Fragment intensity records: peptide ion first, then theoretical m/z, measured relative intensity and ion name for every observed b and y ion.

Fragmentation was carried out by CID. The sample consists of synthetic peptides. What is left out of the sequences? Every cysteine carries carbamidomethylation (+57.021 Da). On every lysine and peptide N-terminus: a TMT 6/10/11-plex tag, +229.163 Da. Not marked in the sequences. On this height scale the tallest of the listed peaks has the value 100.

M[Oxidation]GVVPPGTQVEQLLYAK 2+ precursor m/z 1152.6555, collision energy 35
376.2757: 2 <y1>;
377.2056: 1 <b1>;
434.2271: 2 <b2>;
447.3128: 2 <y2>;
533.2955: 10 <b3>;
610.3762: 5 <y3>;
632.3639: 33 <b4>;
723.4603: 2 <y4>;
729.4167: 1 <b5>;
836.5443: 17 <y5>;
886.5114: 2 <y14^2+>;
964.6029: 3 <y6>;
1093.6455: 3 <y7>;
1192.7139: 2 <y8>;
1320.7725: 2 <y9>;
1340.7081: 2 <b11>;
1421.8202: 1 <y10>;
1468.7667: 1 <b12>;
1478.8416: 5 <y11>;
1575.8944: 6 <y12>;
1581.8508: 2 <b13>;
1672.9471: 100 <y13>;
1694.9348: 3 <b14>;
1772.0155: 7 <y14>;
1857.9982: 2 <b15>;
1928.1055: 2 <y16>;
1929.0353: 3 <b16>

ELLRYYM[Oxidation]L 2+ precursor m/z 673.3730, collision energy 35
279.1373: 6 <y2>;
359.2128: 20 <b1>;
371.2447: 22 <b4^2+>;
442.2006: 3 <y3>;
452.7763: 11 <b5^2+>;
472.2969: 15 <b2>;
494.2702: 1 <y7^2+>;
534.3080: 20 <b6^2+>;
585.3809: 100 <b3>;
605.2640: 5 <y4>;
607.8257: 74 <b7^2+>;
741.4821: 10 <b4>;
761.3651: 6 <y5>;
874.4492: 9 <y6>;
904.5453: 3 <b5>;
987.5332: 15 <y7>;
1067.6086: 6 <b6>

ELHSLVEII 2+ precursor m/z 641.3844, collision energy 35
348.6975: 2 <b4^2+>;
405.7396: 6 <y7^2+>;
454.7738: 13 <b6^2+>;
519.2951: 100 <b7^2+>;
575.8371: 65 <b8^2+>;
609.3558: 3 <b3>;
696.3878: 1 <b4>;
809.4719: 4 <b5>;
810.4720: 1 <y7>;
908.5403: 6 <b6>;
1037.5829: 2 <b7>

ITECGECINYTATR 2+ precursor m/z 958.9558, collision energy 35
343.2543: 49 <b1>;
347.2037: 9 <y3>;
444.3019: 25 <b2>;
448.2514: 13 <y4>;
564.2611: 3 <y9^2+>;
573.3445: 59 <b3>;
611.3148: 17 <y5>;
672.7872: 4 <y11^2+>;
725.3577: 43 <y6>;
733.3752: 33 <b4>;
787.8323: 6 <y13^2+>;
790.3967: 25 <b5>;
838.4418: 16 <y7>;
919.4393: 100 <b6>;
998.4724: 59 <y8>;
1079.4698: 38 <b7>;
1127.5150: 14 <y9>;
1184.5365: 51 <y10>;
1192.5540: 42 <b8>;
1306.5969: 46 <b9>;
1344.5671: 72 <y11>;
1469.6603: 22 <b10>;
1473.6097: 30 <y12>;
1570.7079: 6 <b11>;
1574.6573: 97 <y13>;
1641.7450: 6 <b12>;
1742.7927: 16 <b13>

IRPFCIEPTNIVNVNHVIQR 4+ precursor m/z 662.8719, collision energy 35
303.1775: 2 <y2>;
326.6981: 3 <y5^2+>;
343.2543: 3 <b1>;
372.2419: 1 <b4^2+>;
383.7196: 4 <y6^2+>;
397.9034: 1 <y10^3+>;
416.2616: 11 <y3>;
433.2538: 6 <y7^2+>;
452.2572: 2 <b5^2+>;
469.6003: 3 <y12^3+>;
490.2752: 11 <y8^2+>;
499.3554: 2 <b2>;
501.9512: 2 <y13^3+>;
508.7993: 5 <b6^2+>;
515.3300: 15 <y4>;
539.8094: 4 <y9^2+>;
544.9654: 1 <y14^3+>;
573.3206: 31 <b7^2+>;
582.6601: 4 <y15^3+>;
596.4081: 6 <b3>;
621.8469: 9 <b8^2+>;
636.0036: 13 <y16^3+>;
652.3889: 16 <y5>;
653.3729: 10 <y11^2+>;
672.3708: 6 <b9^2+>;
685.0264: 3 <y17^3+>;
703.8968: 3 <y12^2+>;
712.0525: 14 <b16^3+>;
717.3774: 4 <y18^3+>;
729.3923: 100 <b10^2+>;
743.4766: 5 <b4>;
745.0753: 11 <b17^3+>;
752.4232: 7 <y13^2+>;
766.4318: 26 <y6>;
769.4111: 3 <y19^3+>;
782.7700: 10 <b18^3+>;
785.9343: 61 <b11^2+>;
816.9445: 4 <y14^2+>;
825.4562: 9 <b19^3+>;
835.4685: 19 <b12^2+>;
865.5002: 7 <y7>;
873.4865: 2 <y15^2+>;
892.4899: 24 <b13^2+>;
903.5072: 1 <b5>;
942.0242: 8 <b14^2+>;
979.5432: 21 <y8>;
999.0457: 12 <b15^2+>;
1016.5912: 1 <b6>;
1078.6116: 5 <y9>;
1145.6339: 3 <b7>

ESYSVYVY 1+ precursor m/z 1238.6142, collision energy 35
359.2128: 2 <b1>;
446.2448: 4 <b2>;
609.3082: 9 <b3>;
696.3402: 25 <b4>;
795.4086: 43 <b5>;
958.4719: 89 <b6>;
1057.5403: 100 <b7>